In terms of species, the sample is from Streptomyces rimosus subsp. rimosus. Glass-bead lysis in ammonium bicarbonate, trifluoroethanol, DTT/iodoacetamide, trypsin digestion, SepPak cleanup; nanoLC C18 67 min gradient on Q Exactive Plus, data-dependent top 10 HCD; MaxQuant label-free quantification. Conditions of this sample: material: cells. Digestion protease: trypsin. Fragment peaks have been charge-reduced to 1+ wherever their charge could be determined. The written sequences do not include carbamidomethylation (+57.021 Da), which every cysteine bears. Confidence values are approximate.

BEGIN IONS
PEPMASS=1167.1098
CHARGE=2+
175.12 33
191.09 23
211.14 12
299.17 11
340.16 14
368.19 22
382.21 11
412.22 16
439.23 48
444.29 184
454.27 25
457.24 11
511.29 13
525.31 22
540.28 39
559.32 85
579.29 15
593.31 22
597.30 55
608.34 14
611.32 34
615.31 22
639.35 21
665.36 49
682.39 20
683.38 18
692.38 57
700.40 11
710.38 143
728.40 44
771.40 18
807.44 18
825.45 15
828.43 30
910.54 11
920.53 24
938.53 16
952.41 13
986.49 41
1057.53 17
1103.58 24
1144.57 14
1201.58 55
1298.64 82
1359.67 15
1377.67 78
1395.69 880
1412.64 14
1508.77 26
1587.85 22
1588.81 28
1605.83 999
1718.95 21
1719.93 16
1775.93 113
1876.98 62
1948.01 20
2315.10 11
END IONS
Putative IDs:
#1 GTVGAATGLPLPPGSAGTGPDDGVIR (99%)
Formula: C100H165N29O35 | Theoretical neutral mass: 2332.2023 Da | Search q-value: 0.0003 | Source protein: beta-N-acetylhexosaminidase (exo I2, A0ABY3Z5X8) | Protein positions: 53-78 | Taxon: Streptomyces rimosus | Neutral mass: 2332.205 Da
Interpreted peaks: y1 = 175.12; y4 = 444.29; y5 = 559.32; y7 = 771.40; y8 = 828.43; y10 = 986.49; y11 = 1057.53; y12 = 1144.57; y13 = 1201.58; y14 = 1298.64; y15 = 1395.69; y16 = 1508.77; y17 = 1605.83; y19 = 1775.93; y20 = 1876.98; y21 = 1948.01; b6 = 457.24; b8 = 615.31; b9 = 728.40; b10 = 825.45; b11 = 938.53; y15-H2O = 1377.67; y17-NH3 = 1588.81; b5-H2O = 368.19; b6-H2O = 439.23; b7-H2O = 540.28; b8-H2O = 597.30; b9-H2O = 710.38; b10-H2O = 807.44; b11-H2O = 920.53; a9 = 700.40; a11 = 910.54; internal LP = 211.14; internal VGAA = 299.17